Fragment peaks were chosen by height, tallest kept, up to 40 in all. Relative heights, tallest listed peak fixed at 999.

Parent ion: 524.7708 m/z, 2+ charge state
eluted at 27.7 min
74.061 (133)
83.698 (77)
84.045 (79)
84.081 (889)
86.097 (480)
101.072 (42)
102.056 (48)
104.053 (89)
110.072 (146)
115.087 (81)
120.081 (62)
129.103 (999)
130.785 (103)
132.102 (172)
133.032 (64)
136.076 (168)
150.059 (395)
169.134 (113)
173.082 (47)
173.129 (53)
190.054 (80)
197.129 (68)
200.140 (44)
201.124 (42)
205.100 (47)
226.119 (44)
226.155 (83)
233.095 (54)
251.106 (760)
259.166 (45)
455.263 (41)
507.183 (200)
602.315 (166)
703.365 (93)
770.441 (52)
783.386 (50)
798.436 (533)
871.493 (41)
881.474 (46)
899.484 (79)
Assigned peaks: y1 at 150.06 | y2 at 251.11 | b5 at 602.32 | b7 at 798.44 | b8 at 899.48 | y2-H2O at 233.10 | b4-H2O at 455.26 | b8-H2O at 881.47 | a7 at 770.44 | a8 at 871.49 | Imm-T at 74.06 | Imm-E-H2O at 84.05 | Imm-K-NH3 at 84.08 | Imm-E at 102.06 | Imm-M at 104.05
Interpretation: KSKEEPVTM (probable, 90%)
Mods: none; Precursor mass error: +0.0 ppm; Explained intensity: 50%; Bond coverage: 3 of 8; Source protein: E3 ubiquitin-protein ligase RNF130 (RNF130, Q86XS8); Measured neutral mass: 1047.527 Da; Order taken from the database: K1-E5, P6-V7

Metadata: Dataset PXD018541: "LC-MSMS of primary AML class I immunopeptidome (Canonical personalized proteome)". organism=Homo sapiens. Sample conditions: material: leukemic blasts; clinical group: acute myeloid leukemia; extract: MHC class I peptides. No protease digestion was performed before the peptides were measured. Tandem mass spectra were obtained on Q Exactive HF.